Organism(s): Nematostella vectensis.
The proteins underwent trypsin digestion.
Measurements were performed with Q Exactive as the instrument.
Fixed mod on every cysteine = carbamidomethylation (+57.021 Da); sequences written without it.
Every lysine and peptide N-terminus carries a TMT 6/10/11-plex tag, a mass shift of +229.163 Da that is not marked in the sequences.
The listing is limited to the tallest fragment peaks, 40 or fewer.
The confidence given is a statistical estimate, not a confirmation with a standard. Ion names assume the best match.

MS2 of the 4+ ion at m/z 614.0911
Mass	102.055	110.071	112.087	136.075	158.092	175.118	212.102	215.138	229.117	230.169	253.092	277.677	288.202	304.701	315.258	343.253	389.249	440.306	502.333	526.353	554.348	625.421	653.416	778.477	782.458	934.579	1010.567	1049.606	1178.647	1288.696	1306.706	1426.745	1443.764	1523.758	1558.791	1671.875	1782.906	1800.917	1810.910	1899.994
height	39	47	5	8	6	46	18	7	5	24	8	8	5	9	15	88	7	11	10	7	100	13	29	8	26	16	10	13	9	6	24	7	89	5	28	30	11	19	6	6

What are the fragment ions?
175.118 (y(1)) | 288.202 (y(2)) | 389.249 (y(3)) | 502.333 (y(4)) | 778.477 (y(6)) | 934.579 (y(7)) | 1049.606 (y(8)) | 1178.647 (y(9)) | 1306.706 (y(10)) | 1443.764 (y(11)) | 1558.791 (y(12)) | 1671.875 (y(13)) | 1800.917 (y(14)) | 1899.994 (y(15)) | 343.253 (b(1)) | 440.306 (b(2)) | 554.348 (b(3)) | 653.416 (b(4)) | 782.458 (b(5)) | 1010.567 (b(7)) | 158.092 (y(1)-NH3) | 1288.696 (y(10)-H2O) | 1426.745 (y(11)-NH3) | 1782.906 (y(14)-H2O) | 315.258 (a(1)) | 526.353 (a(3)) | 625.421 (a(4)) | 212.102 (internal-PN) | 215.138 (internal-LT) | 229.117 (internal-VE) | 253.092 (internal-DH) | 102.055 (immonium E) | 110.071 (immonium H) | 112.087 (immonium R-NH3) | 136.075 (immonium Y) | 230.169 (intact tag)

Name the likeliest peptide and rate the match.
LPNVELDHQEDRYILTIR - almost certain

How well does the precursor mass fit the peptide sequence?
The error is +3.1 ppm relative to the theoretical m/z of 614.0892.

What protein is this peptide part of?
Ig-like domain-containing protein (NEMVEDRAFT_v1g80763, A7RGM1), residues 513 to 530.

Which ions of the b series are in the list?
b1, b2, b3, b4, b5 and b7.